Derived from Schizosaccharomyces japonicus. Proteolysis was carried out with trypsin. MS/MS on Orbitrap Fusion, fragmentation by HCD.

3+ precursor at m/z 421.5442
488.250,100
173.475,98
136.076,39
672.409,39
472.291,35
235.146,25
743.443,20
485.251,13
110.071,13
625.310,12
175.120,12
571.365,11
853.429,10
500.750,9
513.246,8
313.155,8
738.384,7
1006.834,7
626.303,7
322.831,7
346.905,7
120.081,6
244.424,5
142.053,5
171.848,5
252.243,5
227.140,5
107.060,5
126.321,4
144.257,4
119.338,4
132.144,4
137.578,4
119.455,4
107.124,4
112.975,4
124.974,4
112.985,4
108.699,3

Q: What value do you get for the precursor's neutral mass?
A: Taking the proton mass 1.00728 off the m/z and then multiplying by 3 gives 1261.611 Da.

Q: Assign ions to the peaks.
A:
* 110.07 = immonium H
* 120.08 = immonium F
* 136.08 = immonium Y
* 175.12 = y1
* 235.15 = a2
* 313.16 = y5++
* 488.25 = y4
* 500.75 = y8++
* 513.25 = int. FDLH
* 625.31 = y5
* 853.43 = y7

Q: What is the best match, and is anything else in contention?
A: YVFDLHPTDR
Probability correct: 99%

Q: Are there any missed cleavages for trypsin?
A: None present.

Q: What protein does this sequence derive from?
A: Acetyl-coenzyme A synthetase (acs1, B6K121), residues 302 to 311.

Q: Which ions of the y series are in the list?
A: y1, y4, y5, y7 and y8.

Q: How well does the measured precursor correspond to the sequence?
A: Against the calculated m/z of 421.5437, the error is +1.3 ppm.